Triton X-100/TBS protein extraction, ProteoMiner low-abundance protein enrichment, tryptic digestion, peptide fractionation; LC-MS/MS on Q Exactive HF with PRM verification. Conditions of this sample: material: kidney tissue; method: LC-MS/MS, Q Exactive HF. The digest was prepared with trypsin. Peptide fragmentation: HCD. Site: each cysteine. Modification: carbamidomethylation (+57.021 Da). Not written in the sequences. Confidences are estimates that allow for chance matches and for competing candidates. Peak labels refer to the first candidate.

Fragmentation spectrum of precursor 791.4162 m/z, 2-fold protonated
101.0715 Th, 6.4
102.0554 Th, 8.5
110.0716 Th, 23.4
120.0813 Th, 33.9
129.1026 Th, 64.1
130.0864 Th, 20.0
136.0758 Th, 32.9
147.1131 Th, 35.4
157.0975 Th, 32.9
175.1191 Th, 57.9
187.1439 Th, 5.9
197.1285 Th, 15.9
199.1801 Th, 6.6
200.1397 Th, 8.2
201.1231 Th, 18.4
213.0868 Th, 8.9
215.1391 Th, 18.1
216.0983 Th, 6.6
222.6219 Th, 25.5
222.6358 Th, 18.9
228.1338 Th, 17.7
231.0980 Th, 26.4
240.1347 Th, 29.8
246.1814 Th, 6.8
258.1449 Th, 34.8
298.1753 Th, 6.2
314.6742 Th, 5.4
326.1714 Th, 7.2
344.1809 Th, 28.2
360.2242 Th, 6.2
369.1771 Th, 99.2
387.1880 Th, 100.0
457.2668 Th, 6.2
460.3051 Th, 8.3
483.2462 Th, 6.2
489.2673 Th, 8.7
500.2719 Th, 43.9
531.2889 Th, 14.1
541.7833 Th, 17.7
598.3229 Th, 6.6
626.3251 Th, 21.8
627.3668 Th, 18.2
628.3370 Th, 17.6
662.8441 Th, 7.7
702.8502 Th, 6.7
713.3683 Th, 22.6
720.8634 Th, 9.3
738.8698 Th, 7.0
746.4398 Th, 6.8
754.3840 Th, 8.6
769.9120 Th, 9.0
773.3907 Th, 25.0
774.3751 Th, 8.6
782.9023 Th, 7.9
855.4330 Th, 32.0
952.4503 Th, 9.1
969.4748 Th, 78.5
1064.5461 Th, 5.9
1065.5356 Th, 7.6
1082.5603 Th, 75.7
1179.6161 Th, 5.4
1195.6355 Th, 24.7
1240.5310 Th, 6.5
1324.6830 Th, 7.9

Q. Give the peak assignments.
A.
y1 +K	147.1131
y2 +V	246.1814
y3 +N	360.2242
y4 +E	489.2673
y5 +H	626.3251
y6 +Q	754.3840
y7 +T	855.4330
y8 +N	969.4748
y9 +I	1082.5603
y9++	541.7833
y10 +I	1195.6355
y10++	598.3229
y11 +E	1324.6830
y11++	662.8441
y12++ +T	713.3683
b1 +[Carbamyl]-L	157.0975
b2 +T	258.1449
b3 +E	387.1880
b4 +I	500.2719
y1-NH3	130.0864
y8-NH3	952.4503
y9-H2O	1064.5461
y9-NH3	1065.5356
b2-H2O	240.1347
b3-H2O	369.1771
a1	129.1026
prec-NH3++	782.9023
int. IN-CO	200.1397
int. TE-H2O	213.0868
int. NT	216.0983
int. IN	228.1338
int. TE	231.0980
int. TEI-H2O	326.1714
int. TEI	344.1809
int. TEII	457.2668
Imm-Q	101.0715
Imm-E	102.0554
Imm-H	110.0716

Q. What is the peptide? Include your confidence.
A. [Carbamyl]-LTEIINTQHENVK
Confidence in the match: 0.99
Other possibilities: none

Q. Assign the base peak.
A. mz=387.1880; ion=b3; description=the first 3 residues (LTE), charge 1+

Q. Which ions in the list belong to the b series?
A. b1, b2, b3 and b4.

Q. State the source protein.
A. Glycerol-3-phosphate dehydrogenase [NAD(+)], cytoplasmic (GPD1, P21695), residues 50 to 62.